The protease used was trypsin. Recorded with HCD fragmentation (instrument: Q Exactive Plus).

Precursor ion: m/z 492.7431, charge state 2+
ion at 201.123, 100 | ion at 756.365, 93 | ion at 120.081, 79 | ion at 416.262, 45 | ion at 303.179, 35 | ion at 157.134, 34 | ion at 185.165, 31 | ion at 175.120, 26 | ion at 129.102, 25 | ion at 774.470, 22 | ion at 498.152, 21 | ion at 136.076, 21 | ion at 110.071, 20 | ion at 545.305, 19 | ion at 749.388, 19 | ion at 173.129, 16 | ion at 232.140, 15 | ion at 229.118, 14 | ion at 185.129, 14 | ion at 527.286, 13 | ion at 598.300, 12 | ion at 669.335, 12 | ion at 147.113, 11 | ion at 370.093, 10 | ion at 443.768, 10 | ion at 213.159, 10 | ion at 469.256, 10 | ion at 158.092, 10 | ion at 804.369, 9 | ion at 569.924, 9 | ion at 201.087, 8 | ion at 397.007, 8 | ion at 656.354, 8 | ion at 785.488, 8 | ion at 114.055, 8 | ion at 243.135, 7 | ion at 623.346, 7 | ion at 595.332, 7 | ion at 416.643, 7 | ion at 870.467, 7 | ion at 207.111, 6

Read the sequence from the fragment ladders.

The neutral mass of the precursor (m/z 492.7431, 2+) is 983.472 Da.

y series | from C-terminus | start H2O + H+ (19.018):
y1 175.120: +156.102 = R
y3 469.256: +294.136 = a gap consistent with F + F
y4 598.300: +129.044 = E
y5 669.335: +71.035 = A
y6 756.365: +87.030 = S
What remains between the final y ion and the whole peptide (MH+)? 228.11 = possibly D + L/I, or E + V

Result: {228.11}SAE{294.136}R, incomplete where a mass is shown.

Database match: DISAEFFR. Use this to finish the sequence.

228.11 Da is DI, whose residues add up to 228.111.
294.136 Da is FF, whose residues add up to 294.137.
Calculated mass 983.471 Da; observed 983.472 Da.

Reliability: secure, 98%
Ion assignments:
immonium F	120.081
y1-NH3	158.092
y1	175.120
AE internal	201.087
a2	201.123
b2	229.118
y3	469.256
y4	598.300
y5	669.335
y6	756.365